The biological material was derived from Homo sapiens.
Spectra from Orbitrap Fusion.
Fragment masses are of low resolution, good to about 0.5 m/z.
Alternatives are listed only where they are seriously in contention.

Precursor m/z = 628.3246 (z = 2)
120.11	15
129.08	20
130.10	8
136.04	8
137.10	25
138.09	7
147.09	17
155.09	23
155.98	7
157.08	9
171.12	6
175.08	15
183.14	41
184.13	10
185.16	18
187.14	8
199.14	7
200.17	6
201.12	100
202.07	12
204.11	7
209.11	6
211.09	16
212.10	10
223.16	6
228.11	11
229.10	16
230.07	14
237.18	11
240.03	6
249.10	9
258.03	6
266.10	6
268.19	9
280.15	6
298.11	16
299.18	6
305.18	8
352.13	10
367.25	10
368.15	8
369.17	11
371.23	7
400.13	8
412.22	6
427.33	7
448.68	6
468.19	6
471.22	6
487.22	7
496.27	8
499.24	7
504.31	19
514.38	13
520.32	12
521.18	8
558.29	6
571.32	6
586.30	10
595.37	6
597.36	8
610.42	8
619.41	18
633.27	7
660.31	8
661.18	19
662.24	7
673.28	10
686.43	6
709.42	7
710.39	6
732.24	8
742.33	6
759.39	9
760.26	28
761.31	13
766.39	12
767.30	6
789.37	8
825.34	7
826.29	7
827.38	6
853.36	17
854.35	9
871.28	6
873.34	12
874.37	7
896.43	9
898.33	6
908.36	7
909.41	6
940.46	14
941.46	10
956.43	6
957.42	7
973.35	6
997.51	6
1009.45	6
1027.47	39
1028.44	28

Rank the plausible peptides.
EVSSSFDHVIK[Label:13C(6)15N(2)]
Estimated probability: 99%
Competing matches: none close

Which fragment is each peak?
155.09 y1
268.19 y2
367.25 y3
504.31 y4
766.39 y6
853.36 y7
940.46 y8
1027.47 y9
514.38 y9^2+
229.10 b2
137.10 y1-H2O
487.22 y4-NH3
1009.45 y9-H2O
211.09 b2-H2O
298.11 b3-H2O
871.28 b8-H2O
201.12 a2
120.11 immonium F
767.30 y6 isotope
854.35 y7 isotope
941.46 y8 isotope
1028.44 y9 isotope

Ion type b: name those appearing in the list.
b2.